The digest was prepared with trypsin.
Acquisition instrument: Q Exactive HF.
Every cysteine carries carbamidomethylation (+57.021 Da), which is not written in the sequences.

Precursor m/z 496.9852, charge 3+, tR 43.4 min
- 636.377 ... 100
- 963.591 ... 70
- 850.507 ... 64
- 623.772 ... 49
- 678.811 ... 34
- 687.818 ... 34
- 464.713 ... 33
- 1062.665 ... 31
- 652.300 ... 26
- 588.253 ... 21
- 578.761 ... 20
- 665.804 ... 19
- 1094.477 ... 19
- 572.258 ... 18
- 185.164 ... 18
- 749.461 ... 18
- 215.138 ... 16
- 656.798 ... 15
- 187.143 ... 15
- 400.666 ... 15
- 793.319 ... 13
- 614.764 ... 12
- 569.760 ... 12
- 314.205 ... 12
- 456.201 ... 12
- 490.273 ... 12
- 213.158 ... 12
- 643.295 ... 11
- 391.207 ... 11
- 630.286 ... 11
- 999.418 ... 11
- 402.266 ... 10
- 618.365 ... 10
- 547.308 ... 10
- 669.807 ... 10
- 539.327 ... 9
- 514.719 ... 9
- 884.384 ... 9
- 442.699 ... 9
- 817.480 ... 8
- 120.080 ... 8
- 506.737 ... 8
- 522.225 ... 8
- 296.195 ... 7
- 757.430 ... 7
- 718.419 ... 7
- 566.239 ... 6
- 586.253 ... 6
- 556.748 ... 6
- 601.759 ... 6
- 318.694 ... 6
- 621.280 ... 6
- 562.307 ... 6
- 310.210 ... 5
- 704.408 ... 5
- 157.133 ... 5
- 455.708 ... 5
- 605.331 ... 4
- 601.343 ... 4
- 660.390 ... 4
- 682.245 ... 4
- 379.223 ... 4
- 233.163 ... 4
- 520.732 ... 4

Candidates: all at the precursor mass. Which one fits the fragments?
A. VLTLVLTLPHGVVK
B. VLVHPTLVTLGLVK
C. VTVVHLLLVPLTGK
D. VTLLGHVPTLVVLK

A
Matched b and y ions by option: 10 for A, 1 for B, 0 for C and 3 for D.

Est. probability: 99%
Fragment matches: 636.377 (y6), 963.591 (y9), 850.507 (y8), 1062.665 (y10), 185.164 (a2), 749.461 (y7), 314.205 (b3), 490.273 (int. PHGVV), 213.158 (b2), 391.207 (int. PHGV), 402.266 (y4), 539.327 (y5), 296.195 (b3-H2O), 318.694 (y6²⁺)